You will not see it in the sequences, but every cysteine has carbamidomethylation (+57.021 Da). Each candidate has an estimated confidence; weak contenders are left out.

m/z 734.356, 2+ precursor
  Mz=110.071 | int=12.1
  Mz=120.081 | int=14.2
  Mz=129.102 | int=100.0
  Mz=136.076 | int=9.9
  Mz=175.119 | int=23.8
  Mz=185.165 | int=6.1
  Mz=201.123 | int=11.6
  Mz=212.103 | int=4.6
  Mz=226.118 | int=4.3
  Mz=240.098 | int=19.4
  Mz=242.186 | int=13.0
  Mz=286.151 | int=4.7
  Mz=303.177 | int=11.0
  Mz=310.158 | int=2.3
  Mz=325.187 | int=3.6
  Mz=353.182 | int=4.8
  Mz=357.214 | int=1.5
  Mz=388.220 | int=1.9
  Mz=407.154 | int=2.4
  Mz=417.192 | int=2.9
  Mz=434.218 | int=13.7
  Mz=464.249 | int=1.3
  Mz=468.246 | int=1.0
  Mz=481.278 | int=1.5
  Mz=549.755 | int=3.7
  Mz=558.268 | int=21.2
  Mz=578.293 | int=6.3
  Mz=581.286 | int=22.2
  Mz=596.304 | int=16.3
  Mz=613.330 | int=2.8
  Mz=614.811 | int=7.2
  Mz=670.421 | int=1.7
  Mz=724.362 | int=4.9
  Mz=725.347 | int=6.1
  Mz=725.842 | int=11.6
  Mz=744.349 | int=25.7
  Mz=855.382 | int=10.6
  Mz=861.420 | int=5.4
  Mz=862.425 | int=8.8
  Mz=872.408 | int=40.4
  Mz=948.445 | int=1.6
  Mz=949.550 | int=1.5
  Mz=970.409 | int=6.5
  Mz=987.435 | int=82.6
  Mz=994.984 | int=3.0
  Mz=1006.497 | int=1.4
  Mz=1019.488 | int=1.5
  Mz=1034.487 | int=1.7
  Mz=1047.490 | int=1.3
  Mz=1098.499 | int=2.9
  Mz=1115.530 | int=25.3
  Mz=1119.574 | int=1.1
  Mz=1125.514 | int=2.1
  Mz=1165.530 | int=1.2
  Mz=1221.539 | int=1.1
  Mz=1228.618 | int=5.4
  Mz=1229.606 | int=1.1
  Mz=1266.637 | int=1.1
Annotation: 175.119 y1, 303.177 y2, 434.218 y3, 581.286 y4, 744.349 y5, 872.408 y6, 987.435 y7, 1115.530 y8, 558.268 y8^2, 1228.618 y9, 614.811 y9^2, 240.098 b2, 353.182 b3, 481.278 b4, 596.304 b5, 724.362 b6, 1034.487 b8, 1165.530 b9, 286.151 y2-NH3, 417.192 y3-NH3, 855.382 y6-NH3, 970.409 y7-NH3, 1098.499 y8-NH3, 549.755 y8-NH3^2, 464.249 b4-NH3, 578.293 b5-H2O, 212.103 a2, 325.187 a3, 1006.497 a8, 725.347 precursor-H2O^2, 725.842 precursor-NH3^2, 242.186 internal LK, 357.214 internal LKD, 407.154 internal DQY, 120.081 F immonium, 136.076 Y immonium
Call: (pyro)-QQLKDQYFMQR, 99%
Mods: cyclisation to pyroglutamate on the N-terminus
Calculated mass: 1466.6976 Da
Explained intensity: 71%
Bonds covered: 9 of 10
From protein: STE20-like serine/threonine-protein kinase (SLK, Q9H2G2)
Residues: 1025-1035
Observed mass: 1466.697 Da
Residues whose order the peaks leave open: Q1-Q2

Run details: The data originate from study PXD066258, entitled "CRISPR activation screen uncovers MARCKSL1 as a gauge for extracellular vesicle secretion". The sample was prepared from Homo sapiens. Digestion was done with trypsin. These are HCD spectra.